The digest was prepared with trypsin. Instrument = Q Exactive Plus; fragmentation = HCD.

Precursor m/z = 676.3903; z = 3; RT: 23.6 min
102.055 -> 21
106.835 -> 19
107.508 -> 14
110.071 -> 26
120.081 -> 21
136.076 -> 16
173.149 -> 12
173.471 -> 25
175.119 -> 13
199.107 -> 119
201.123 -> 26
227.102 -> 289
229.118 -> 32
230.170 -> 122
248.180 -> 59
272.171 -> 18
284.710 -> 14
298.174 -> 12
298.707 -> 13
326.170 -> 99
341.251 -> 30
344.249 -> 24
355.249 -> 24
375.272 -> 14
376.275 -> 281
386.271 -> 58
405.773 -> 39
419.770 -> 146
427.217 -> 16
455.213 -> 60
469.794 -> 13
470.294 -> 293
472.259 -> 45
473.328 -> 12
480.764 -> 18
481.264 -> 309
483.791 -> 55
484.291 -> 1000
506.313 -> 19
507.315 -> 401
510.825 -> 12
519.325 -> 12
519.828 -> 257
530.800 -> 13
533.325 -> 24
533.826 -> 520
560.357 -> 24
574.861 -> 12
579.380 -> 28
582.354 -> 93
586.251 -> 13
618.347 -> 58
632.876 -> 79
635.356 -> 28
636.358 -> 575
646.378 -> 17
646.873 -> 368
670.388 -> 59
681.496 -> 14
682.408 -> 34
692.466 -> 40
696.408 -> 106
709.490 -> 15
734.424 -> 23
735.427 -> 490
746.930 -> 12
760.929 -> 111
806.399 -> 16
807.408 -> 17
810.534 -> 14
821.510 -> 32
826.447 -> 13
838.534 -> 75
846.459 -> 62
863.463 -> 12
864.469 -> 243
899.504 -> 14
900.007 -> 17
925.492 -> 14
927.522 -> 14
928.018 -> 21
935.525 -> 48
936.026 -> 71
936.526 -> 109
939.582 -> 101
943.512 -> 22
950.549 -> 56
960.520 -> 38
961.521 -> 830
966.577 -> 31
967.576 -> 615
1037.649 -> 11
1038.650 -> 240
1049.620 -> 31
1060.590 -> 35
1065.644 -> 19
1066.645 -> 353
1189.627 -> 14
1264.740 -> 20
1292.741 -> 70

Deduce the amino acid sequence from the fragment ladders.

The neutral mass is 2026.149 Da for the 3+ precursor at m/z 676.3903.

y ions in order from the C-terminus, measured from water plus a proton (19.018):
y1 376.275: +357.257 = K(+229.16)
y2 507.315: +131.040 = M
y3 636.358: +129.043 = E
y4 735.427: +99.069 = V
y5 864.469: +129.042 = E
y6 961.521: +97.052 = P
y7 1060.590: +99.069 = V
y8 1189.627: +129.037 = E
Last y ion to whole peptide (MH+): 837.53 = a gap that this step does not resolve

b ions read from the N-terminal end; the starting point is a proton (1.007):
b1 386.271: +385.264 = R with the terminal +229.16
b ion 709.490: +323.219 = a gap that this step does not resolve
b ion 838.534: +129.044 = E
b ion 967.576: +129.042 = E
b ion 1066.645: +99.069 = V
b ion 1292.741: +226.096 = tentatively E + P, order unknown

These steps get as far as (tmt)-R<gap 323.219>EEVPEVEMK(tmt), leaving the gaps open.

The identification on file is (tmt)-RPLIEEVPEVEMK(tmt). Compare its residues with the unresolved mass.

323.219 = PLI (calculated 323.221)
Peptide mass: 2026.154 Da (calculated).

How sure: confident
Explained peaks: b(6)²⁺ (484.291), y(6) (961.521), b(6) (967.576), y(3) (636.358), b(7)²⁺ (533.826), y(4) (735.427), y(2) (507.315), b(9)²⁺ (646.873), b(7) (1066.645), y(6)²⁺ (481.264), int. PE (227.102), y(1) (376.275), y(5) (864.469), a(7) (1038.650), b(5)²⁺ (419.770), intact tag (230.170), int. PE-CO (199.107), b(11)²⁺ (760.929), b(10)²⁺ (696.408), a(6) (939.582), int. EVP (326.170), b(8)²⁺ (582.354), b(5) (838.534), b(9) (1292.741), y(5)-H2O (846.459), int. EEVP (455.213), precursor-H2O³⁺ (670.388), b(1) (386.271), y(3)-H2O (618.347), b(6)-NH3 (950.549), y(6)-H2O²⁺ (472.259), b(4)-NH3 (692.466), y(7) (1060.590), b(5)-NH3 (821.510), int. EV (229.118), b(7)-NH3 (1049.620), b(3)-NH3 (579.380), int. EV-CO (201.123), b(4)²⁺ (355.249), y(6)-H2O (943.512), immonium E (102.055), a(9) (1264.740), b(4) (709.490), a(4) (681.496), a(5) (810.534), y(8) (1189.627), b(12)²⁺ (826.447), int. PEVEM (586.251), b(3)²⁺ (298.707), y(7)²⁺ (530.800)